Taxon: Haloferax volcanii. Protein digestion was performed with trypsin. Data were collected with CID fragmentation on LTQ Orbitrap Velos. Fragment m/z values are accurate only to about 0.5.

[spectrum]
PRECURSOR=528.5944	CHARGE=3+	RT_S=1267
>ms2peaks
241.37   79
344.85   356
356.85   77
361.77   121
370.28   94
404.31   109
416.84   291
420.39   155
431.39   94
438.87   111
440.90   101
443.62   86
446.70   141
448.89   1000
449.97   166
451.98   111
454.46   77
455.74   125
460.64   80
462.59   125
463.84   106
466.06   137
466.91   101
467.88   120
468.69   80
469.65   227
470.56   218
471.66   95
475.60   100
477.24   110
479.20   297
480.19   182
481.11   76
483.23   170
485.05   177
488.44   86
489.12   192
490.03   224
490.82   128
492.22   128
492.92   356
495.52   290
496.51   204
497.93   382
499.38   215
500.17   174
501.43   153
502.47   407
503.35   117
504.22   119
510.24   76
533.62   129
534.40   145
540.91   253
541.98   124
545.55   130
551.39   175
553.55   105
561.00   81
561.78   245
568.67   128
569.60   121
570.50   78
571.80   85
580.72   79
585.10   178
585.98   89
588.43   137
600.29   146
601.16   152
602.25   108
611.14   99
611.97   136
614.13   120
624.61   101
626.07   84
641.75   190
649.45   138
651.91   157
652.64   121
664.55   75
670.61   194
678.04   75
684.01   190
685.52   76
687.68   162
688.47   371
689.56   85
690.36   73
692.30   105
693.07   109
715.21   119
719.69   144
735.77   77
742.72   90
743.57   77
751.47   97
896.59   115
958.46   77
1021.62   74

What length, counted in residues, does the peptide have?
Residue count: 14.

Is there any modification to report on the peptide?
Yes, namely oxidation on M10.

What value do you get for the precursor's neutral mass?
It is 1582.761 Da, since (m/z − 1.00728) × 3 gives that value.

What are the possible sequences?
HGKLDHPGDM(+15.99)VYAK [fairly high]

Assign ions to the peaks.
448.89	y8^2
688.47	b6
344.85	b6^2
684.01	b12^2
551.39	b5
719.69	b13^2
896.59	y8
689.56	b6 isotope

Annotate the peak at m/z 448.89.
The ion y8^2 accounts for m/z 448.89: the last 8 residues (PGDMVYAK), charge 2+.